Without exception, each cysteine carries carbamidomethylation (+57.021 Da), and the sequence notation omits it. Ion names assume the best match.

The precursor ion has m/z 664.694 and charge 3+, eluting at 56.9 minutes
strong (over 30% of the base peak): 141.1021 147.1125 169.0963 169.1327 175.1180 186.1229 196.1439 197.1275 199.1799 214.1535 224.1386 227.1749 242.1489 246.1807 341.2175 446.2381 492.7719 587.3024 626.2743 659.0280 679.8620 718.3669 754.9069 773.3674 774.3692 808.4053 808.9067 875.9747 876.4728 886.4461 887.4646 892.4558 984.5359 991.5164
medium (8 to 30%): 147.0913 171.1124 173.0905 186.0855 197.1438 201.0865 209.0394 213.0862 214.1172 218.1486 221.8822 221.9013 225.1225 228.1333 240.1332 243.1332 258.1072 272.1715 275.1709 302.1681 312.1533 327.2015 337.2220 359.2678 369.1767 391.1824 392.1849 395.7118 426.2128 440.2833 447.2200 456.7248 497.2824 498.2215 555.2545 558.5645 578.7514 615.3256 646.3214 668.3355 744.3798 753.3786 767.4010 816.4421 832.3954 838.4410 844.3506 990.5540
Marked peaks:
147.1125	y1
246.1807	y2
359.2678	y3
816.4421	y7
984.5359	y9
492.7719	y9 2+
754.9069	y14 2+
875.9747	y16 2+
242.1489	b2
753.3786	b14 2+
224.1386	b2-H2O
225.1225	b2-NH3
337.2220	b3-H2O
892.4558	b8-NH3
446.2381	b8-H2O 2+
991.5164	b9-NH3
615.3256	b12-H2O 2+
679.8620	b13-H2O 2+
744.3798	b14-H2O 2+
808.4053	b15-H2O 2+
808.9067	b15-NH3 2+
214.1535	a2
659.0280	precursor-NH3 3+
240.1332	PAA internal
312.1533	PDV internal
369.1767	PAAE internal
498.2215	PAAEE internal
626.2743	PAAEEQ internal
876.4728	y16 2+ M+1
Interpretation: QLLEGRPDVPAAEEQIVK, fairly high
Mods: none
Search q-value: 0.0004
Source protein: histidine kinase (NITMOv2_3991, A0A0K2GHE1)
Protein's organism: Nitrospira moscoviensis
Neutral mass: 1991.060 Da
Stretches of unproven order: Q1-L2, L3-E4, G5-V9, P10-A11, A12-E14
Probable second peptide in the scan: LINVLGEPVDEK (2+), giving b2 227.1749, b3 341.2175, y3 391.1824, b4 440.2833, y5 587.3024, y7 773.3674, y8 886.4461

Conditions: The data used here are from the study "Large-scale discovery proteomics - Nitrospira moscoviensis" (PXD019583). Organism: Nitrospira moscoviensis. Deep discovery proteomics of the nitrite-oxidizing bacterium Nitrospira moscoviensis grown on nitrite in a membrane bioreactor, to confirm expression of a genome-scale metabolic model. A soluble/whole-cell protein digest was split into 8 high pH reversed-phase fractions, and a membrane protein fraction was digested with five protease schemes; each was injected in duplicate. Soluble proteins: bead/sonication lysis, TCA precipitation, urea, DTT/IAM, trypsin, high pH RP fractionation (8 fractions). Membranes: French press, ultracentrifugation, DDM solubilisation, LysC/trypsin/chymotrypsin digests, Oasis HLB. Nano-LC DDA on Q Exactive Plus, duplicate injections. Conditions of this sample: run type: fraction series; strain: M-1; genome: NZ_CP011801.1; material: cells; medium: NOB mineral salts medium with nitrite; setting: membrane bioreactor, steady state; extract: soluble protein fraction, high pH reversed-phase fractionated; fraction: high pH fraction 3. Digestion: trypsin.